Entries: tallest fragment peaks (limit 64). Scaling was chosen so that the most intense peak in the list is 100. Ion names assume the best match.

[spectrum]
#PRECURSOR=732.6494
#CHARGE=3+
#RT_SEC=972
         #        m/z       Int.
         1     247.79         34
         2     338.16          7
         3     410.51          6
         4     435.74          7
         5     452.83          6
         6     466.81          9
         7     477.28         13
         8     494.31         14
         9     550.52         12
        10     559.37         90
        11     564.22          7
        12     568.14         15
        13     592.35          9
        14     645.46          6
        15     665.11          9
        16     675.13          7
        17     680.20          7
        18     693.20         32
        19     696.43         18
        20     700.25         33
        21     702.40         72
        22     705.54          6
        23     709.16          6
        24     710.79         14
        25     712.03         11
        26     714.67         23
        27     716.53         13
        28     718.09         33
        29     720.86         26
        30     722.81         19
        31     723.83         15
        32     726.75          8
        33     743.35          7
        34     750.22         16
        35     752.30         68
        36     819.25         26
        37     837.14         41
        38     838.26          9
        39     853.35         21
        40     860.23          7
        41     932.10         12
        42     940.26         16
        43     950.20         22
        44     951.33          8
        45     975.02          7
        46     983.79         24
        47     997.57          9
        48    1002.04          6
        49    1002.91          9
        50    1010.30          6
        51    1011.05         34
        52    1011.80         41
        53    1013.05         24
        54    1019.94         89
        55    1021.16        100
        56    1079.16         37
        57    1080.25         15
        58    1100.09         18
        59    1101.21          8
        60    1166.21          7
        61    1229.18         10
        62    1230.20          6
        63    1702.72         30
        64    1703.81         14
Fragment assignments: 494.31 is y3, 247.79 is y3²⁺, 435.74 is y6²⁺, 559.37 is y8²⁺, 680.20 is y10²⁺, 752.30 is y12²⁺, 860.23 is y14²⁺, 940.26 is y15²⁺, 564.22 is b3, 693.20 is b4, 750.22 is b5, 837.14 is b6, 950.20 is b7, 1079.16 is b8, 1166.21 is b9, 1702.72 is b13, 1011.80 is b15²⁺, 743.35 is y12-H2O²⁺, 675.13 is b4-H2O, 819.25 is b6-H2O, 665.11 is a4, 550.52 is y8-NH3²⁺ or y8-H2O²⁺, 714.67 is b11²⁺ or y11-H2O²⁺, 932.10 is b7-H2O or y15-NH3²⁺, 726.75 is precursor-H2O³⁺, 838.26 is b6 M+1, 951.33 is b7 M+1, 1080.25 is b8 M+1, 1703.81 is b13 M+1
Best candidate: [TMT6plex]-SC[Carbamidomethyl]SEGSIESC[Carbamidomethyl]TC[Carbamidomethyl]DYRR 99%
Elemental formula: C82[13C]4H139N26[15N]O34S3 | Intensity explained: 47% | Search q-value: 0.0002 | Species: Homo sapiens | Order taken from the database: T11-D13, Y14-R15

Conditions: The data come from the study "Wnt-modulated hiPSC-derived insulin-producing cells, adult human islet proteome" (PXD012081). The sample was taken from Homo sapiens. Recorded for this sample: run type: fraction series; material: hiPSC-derived pancreatic endocrine cells and adult pancreatic islets (mixed in TMT pool); extract: basic pH reversed-phase peptide fraction. Digestion: trypsin. Tandem mass spectra were obtained on Orbitrap Fusion by means of CID fragmentation. The fragment scans are low resolution (about ±0.5 m/z).